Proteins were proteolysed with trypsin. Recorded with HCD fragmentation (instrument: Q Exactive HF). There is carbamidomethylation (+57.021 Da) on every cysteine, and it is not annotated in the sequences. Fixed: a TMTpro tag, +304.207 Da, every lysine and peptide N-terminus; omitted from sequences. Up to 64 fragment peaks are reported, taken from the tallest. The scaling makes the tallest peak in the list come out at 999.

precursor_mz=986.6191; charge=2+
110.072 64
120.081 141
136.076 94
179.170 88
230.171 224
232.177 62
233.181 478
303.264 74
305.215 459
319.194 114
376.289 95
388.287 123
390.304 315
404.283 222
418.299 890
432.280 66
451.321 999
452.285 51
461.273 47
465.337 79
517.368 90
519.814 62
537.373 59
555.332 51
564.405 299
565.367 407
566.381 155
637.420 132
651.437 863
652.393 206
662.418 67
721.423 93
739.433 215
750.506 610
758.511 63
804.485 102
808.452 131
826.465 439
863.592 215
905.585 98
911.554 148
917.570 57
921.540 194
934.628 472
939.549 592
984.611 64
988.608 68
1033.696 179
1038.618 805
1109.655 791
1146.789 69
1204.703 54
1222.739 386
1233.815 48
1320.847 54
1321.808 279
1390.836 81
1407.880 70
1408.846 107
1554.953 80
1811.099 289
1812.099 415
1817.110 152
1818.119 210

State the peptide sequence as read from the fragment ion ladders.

Neutral mass 1971.224 Da (precursor m/z 986.6191, 2+).

In the y series, reading runs from the C-terminus and begins at water plus a proton (19.018):
y1 451.321: +432.303 = K(+304.21)
y2 564.405: +113.084 = L/I
y3 651.437: +87.032 = S
y4 750.506: +99.069 = V
y5 863.592: +113.086 = L/I
y6 934.628: +71.036 = A
y7 1033.696: +99.068 = V
y8 1146.789: +113.093 = L/I
y9 1233.815: +87.026 = S
y10 1320.847: +87.032 = S
y11 1407.880: +87.033 = S
y12 1554.953: +147.073 = F
From the last y ion to the intact peptide (MH+): 417.28 = L/I with the terminal +304.21

From the N-terminus, the b series, with one proton (1.007) as its origin:
b1 418.299: +417.292 = L/I with the terminal +304.21
b2 565.367: +147.068 = F
b4 739.433: +174.066 = maybe S + S
b5 826.465: +87.032 = S
b6 939.549: +113.084 = L/I
b7 1038.618: +99.069 = V
b8 1109.655: +71.037 = A
b9 1222.739: +113.084 = L/I
b10 1321.808: +99.069 = V
b11 1408.846: +87.038 = S
Going from the last b ion to the whole peptide (MH+ minus water): 545.37 = a mass that would fit K(+304.21) + L/I

Spectrum assigned to LFSSSLVAIVSLK (calc. 1971.227 Da). Note that the steps do not separate L from I.

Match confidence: 0.99
Assigned peaks:
y1: 451.32
y2: 564.41
y3: 651.44
y4: 750.51
y5: 863.59
y6: 934.63
y7: 1033.70
y8: 1146.79
y9: 1233.82
y10: 1320.85
y11: 1407.88
y12: 1554.95
b1: 418.30
b2: 565.37
b4: 739.43
b5: 826.47
b6: 939.55
b7: 1038.62
b8: 1109.66
b9: 1222.74
b10: 1321.81
b11: 1408.85
b4-H2O: 721.42
b5-H2O: 808.45
b6-H2O: 921.54
b11-H2O: 1390.84
a1: 390.30
a2: 537.37
a6: 911.55
immonium F: 120.08
tag ion: 305.22